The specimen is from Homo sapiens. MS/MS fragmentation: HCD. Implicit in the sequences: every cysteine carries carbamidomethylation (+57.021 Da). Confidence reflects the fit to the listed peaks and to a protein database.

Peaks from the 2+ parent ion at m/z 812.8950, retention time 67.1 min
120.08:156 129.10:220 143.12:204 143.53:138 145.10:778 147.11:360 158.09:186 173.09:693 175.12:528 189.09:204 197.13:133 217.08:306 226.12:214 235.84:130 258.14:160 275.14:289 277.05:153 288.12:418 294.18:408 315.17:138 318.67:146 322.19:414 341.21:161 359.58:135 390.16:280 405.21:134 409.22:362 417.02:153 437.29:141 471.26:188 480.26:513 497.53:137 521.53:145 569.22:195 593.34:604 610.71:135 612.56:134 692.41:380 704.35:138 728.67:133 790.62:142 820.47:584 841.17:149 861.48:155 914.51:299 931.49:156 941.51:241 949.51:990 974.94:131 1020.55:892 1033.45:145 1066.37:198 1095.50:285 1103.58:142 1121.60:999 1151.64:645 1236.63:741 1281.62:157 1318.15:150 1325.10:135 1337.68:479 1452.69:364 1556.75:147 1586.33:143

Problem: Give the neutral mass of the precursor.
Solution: Using (m/z − 1.00728) × 2, the mass is 1623.775 Da.

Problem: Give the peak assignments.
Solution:
  175.12 y1
  322.19 y2
  409.22 y3
  480.26 y4
  593.34 y5
  692.41 y6
  820.47 y7
  949.51 y8
  1020.55 y9
  1121.60 y10
  1236.63 y11
  1337.68 y12
  1452.69 y13
  173.09 b2
  288.12 b3
  158.09 y1-NH3
  931.49 y8-H2O
  1103.58 y10-H2O
  145.10 a2
  189.09 int DT-CO
  217.08 int DT
  120.08 imm(F)

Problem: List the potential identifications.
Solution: TADTDTAEQVIASFR
Confidence in the match: 99%
Other possibilities: none found

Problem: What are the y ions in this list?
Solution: y1, y2, y3, y4, y5, y6, y7, y8, y9, y10, y11, y12 and y13.

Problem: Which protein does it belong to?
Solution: Alpha-actinin-2 (ACTN2, P35609), residues 822 to 836.

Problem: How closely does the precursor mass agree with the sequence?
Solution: Compared with the calculated m/z (812.8943), the error amounts to +0.9 ppm.

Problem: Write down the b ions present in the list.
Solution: b2 and b3.